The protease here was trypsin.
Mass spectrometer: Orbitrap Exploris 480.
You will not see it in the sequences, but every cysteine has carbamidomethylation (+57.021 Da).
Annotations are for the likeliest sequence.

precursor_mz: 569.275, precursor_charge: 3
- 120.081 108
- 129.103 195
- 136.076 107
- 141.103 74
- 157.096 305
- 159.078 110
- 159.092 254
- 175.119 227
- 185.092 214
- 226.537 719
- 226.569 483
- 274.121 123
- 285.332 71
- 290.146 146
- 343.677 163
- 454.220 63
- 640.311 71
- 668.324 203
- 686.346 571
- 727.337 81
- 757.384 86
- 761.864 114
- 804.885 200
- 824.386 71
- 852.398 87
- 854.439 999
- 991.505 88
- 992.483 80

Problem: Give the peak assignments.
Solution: 175.12: y1; 290.15: y2; 686.35: y6; 343.68: y6^2+; 757.38: y7; 854.44: y8; 991.51: y9; 668.32: y12^2+; 804.89: y14^2+; 185.09: b2; 157.10: a2; 274.12: int SW; 159.09: imm(W)

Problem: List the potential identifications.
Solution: PSWLCAHPAPGLEDR 0.99

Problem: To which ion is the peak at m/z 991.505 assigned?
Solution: You are looking at y9 at m/z 991.505, which corresponds to the last 9 residues (HPAPGLEDR), charge 1+.